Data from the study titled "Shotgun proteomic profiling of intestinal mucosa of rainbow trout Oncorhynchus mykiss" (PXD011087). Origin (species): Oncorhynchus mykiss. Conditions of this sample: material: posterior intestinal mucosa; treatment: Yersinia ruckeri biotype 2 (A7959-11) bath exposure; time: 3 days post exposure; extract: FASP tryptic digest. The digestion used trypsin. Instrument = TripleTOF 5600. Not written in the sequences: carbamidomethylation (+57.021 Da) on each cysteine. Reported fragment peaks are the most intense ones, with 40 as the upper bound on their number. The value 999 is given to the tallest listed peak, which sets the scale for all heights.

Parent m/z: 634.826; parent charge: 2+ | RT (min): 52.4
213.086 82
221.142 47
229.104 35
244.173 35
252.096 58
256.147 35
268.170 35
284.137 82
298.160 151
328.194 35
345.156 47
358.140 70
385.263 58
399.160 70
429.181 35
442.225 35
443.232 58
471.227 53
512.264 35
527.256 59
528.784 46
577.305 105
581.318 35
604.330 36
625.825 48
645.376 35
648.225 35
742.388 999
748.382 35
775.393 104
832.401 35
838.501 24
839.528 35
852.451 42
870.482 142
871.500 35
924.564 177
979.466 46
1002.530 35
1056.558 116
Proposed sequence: DPWKPMEIPR, high, 99%
Molecular formula: C58H89N15O15S | Calculated mass: 1267.6383 Da | Cleavages seen: 4 of 9
Assigned peaks: b2 = 213.09 | internal PW = 284.14 | internal PME = 358.14 | b3 = 399.16 | internal PMEI = 471.23 | b4 = 527.26 | y8++ = 528.78 | y9++ = 577.31 | precursor-H2O++ = 625.83 | y6 = 742.39 | y7 = 870.48 | b8-H2O = 979.47 | y8 = 1056.56